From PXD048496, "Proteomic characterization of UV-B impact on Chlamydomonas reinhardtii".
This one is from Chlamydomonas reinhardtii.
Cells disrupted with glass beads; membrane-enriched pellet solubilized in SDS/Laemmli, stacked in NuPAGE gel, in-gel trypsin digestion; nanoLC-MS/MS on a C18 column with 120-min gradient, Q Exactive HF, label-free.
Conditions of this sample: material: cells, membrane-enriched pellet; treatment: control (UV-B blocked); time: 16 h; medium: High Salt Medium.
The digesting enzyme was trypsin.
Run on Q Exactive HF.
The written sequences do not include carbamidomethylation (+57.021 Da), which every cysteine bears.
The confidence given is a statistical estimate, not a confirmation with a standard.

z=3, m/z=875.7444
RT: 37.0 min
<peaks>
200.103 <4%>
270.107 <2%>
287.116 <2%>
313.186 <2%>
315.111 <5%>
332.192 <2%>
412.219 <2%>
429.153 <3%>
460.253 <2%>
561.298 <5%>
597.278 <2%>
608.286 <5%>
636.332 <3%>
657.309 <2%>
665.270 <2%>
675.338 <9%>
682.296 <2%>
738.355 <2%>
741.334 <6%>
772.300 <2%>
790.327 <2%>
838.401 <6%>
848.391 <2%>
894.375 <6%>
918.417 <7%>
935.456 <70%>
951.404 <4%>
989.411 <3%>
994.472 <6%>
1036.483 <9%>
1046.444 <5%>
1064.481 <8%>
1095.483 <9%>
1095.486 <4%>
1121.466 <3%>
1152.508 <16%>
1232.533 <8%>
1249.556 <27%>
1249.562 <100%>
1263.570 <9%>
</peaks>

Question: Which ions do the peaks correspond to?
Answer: 332.192: y4; 460.253: y5; 561.298: y6; 675.338: y7; 935.456: y9; 1095.486: y10; 1152.508: y11; 1249.562: y12; 200.103: b2; 313.186: b3; 741.334: b7; 994.472: b10; 1263.570: b13; 1232.533: y12-NH3; 270.107: int GPD; 315.111: int PGC; 429.153: int PGNC

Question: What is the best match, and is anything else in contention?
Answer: AQLPGNCPVGPDGLPGCPYNTQAGGK [almost certain]

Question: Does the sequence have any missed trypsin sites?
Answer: It has none.